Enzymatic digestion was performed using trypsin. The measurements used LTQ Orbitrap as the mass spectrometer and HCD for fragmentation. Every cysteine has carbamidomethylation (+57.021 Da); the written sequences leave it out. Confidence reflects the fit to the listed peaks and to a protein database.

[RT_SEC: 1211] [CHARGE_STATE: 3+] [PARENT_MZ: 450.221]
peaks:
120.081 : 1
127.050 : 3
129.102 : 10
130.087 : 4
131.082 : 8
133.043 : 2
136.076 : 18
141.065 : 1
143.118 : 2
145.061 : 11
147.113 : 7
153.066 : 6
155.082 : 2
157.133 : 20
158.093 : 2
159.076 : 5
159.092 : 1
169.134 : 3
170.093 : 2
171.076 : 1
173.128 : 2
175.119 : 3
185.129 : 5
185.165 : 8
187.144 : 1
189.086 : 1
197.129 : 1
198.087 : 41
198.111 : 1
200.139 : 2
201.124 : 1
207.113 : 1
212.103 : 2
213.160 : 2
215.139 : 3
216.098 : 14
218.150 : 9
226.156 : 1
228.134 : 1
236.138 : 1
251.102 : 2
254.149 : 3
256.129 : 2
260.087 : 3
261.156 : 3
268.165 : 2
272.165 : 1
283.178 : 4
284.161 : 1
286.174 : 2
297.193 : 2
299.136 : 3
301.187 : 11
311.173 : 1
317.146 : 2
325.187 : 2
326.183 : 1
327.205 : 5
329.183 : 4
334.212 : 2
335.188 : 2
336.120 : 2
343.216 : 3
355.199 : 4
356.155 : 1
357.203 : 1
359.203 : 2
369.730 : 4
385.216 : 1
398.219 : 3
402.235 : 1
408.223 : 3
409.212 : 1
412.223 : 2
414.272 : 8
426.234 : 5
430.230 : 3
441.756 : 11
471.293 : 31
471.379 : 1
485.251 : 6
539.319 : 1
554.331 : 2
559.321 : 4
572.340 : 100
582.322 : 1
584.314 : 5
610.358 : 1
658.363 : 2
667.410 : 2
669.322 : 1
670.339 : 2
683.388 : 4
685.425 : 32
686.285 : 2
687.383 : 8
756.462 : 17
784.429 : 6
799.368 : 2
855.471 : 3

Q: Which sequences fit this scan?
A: ASGDYATVVSHNK (high, 99%)

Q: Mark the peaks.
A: 129.102 (y(1)-H2O); 130.087 (y(1)-NH3); 131.082 (y(2) 2+); 136.076 (immonium Y); 141.065 (b(2)-H2O); 147.113 (y(1)); 159.076 (b(2)); 198.087 (b(3)-H2O); 216.098 (b(3)); 260.087 (int. SGD); 261.156 (y(2)); 268.165 (int. VVS-H2O); 286.174 (int. VVS); 336.120 (int. GDY); 398.219 (y(3)); 485.251 (y(4)); 584.314 (y(5)); 683.388 (y(6)); 784.429 (y(7)); 855.471 (y(8))